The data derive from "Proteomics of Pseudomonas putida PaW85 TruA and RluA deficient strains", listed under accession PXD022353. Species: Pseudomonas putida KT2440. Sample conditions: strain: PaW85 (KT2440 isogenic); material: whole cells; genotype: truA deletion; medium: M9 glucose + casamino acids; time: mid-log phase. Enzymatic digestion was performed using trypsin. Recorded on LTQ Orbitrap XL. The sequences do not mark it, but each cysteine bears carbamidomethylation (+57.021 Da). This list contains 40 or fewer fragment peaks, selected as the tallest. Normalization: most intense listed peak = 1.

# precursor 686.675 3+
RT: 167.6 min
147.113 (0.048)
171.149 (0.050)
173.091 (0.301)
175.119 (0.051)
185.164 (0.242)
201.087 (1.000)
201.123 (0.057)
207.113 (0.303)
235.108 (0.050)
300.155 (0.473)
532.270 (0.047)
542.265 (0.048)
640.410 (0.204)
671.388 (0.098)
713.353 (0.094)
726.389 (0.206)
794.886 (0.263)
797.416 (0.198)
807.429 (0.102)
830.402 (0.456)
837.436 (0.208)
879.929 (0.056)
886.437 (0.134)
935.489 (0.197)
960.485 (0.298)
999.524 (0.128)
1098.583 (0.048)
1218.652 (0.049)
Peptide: AEVVAYDDFIQFKGEAGAK
ID confidence: very strong, 99%
Molecular formula: C94H140N22O30
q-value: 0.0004
Neutral mass: 2057.003 Da
Stretches of unproven order: A1-E2, D7-I10, F12-K13, G14-A18
What each peak is:
147.113 (0.048) [y1]
171.149 (0.050) [unassigned]
173.091 (0.301) [a2]
175.119 (0.051) [unassigned]
185.164 (0.242) [unassigned]
201.087 (1.000) [b2]
201.123 (0.057) [y2-NH3]
207.113 (0.303) [AY-CO internal]
235.108 (0.050) [AY internal]
300.155 (0.473) [b3]
532.270 (0.047) [y6]
542.265 (0.048) [unassigned]
640.410 (0.204) [unassigned]
671.388 (0.098) [unassigned]
713.353 (0.094) [y13²⁺]
726.389 (0.206) [unassigned]
794.886 (0.263) [y14²⁺]
797.416 (0.198) [unassigned]
807.429 (0.102) [y8]
830.402 (0.456) [y15²⁺]
837.436 (0.208) [unassigned]
879.929 (0.056) [y16²⁺]
886.437 (0.134) [unassigned]
935.489 (0.197) [y9]
960.485 (0.298) [unassigned]
999.524 (0.128) [unassigned]
1098.583 (0.048) [unassigned]
1218.652 (0.049) [unassigned]